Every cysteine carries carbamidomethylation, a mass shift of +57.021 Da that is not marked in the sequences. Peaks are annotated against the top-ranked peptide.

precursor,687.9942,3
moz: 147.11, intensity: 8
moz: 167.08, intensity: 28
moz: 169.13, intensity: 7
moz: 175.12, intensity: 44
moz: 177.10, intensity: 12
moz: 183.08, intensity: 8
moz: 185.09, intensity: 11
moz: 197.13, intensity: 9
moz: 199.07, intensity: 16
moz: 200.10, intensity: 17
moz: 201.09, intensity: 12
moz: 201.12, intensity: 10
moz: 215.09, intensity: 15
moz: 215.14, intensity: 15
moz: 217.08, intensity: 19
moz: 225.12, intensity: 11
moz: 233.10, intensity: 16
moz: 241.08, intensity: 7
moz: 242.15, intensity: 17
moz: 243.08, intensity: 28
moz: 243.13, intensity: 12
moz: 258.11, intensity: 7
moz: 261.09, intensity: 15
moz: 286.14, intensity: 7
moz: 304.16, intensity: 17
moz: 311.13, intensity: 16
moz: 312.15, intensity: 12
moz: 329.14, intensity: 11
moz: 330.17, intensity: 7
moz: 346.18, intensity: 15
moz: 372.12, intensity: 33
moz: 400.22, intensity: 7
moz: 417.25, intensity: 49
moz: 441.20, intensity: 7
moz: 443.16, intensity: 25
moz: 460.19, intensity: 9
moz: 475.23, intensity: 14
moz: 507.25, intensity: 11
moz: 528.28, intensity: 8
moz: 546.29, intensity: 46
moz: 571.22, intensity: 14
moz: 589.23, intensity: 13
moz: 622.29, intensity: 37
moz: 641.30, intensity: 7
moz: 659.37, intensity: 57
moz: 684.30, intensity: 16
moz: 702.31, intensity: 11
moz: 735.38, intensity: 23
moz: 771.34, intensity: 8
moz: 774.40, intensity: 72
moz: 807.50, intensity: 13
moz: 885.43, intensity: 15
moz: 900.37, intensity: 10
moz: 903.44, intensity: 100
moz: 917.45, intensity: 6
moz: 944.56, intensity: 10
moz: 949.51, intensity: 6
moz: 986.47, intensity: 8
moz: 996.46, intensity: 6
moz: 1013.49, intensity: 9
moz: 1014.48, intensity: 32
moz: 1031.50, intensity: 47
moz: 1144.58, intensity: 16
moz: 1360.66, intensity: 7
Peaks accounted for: y1 (175.12), y2 (304.16), y3 (417.25), y4 (546.29), y5 (659.37), y6 (774.40), y7 (903.44), y8 (1031.50), y9 (1144.58), y11 (1360.66), b2 (261.09), b5 (589.23), b6 (702.31), y3-17 (400.22), y4-18 (528.28), y7-18 (885.43), y8-18 (1013.49), y8-17 (1014.48), y8-18^2 (507.25), b2-18 (243.08), b3-18 (372.12), b4-18 (443.16), b5-18 (571.22), b6-18 (684.30), b7-18 (771.34), b8-18 (900.37), a2 (233.10), internal EA-18 (183.08), internal SE-18 (199.07), internal AQ (200.10), internal EA (201.09), internal LS (201.12), internal EL-28 (215.14), internal SE (217.08), internal EL-18 (225.12), internal QL (242.15), internal EL (243.13), internal QE (258.11), internal EAQ-18 (311.13), internal LSE-18 (312.15), internal EAQ (329.14), internal LSE (330.17), internal MEAQ (460.19)
Candidate sequences:
  EMEAQLSELQEDLELER (prob. 99%)
Mods: none; Molecular formula: C85H140N22O35S; Precursor error: +1.7 ppm; Explained intensity: 78%; Protein: Myosin-9 (LOC127357124, A0A8C4IEE6); Residues: 1116-1132; Organism: Dicentrarchus labrax; Neutral mass: 2060.961 Da; Stretches of unproven order: E1-M2, E3-Q5, S7-E8

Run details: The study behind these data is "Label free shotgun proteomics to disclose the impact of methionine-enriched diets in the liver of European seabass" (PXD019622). Species: Dicentrarchus labrax. The sample: material: liver; time: 85 days of feeding. Cleavage enzyme: trypsin. Instrument | Q Exactive.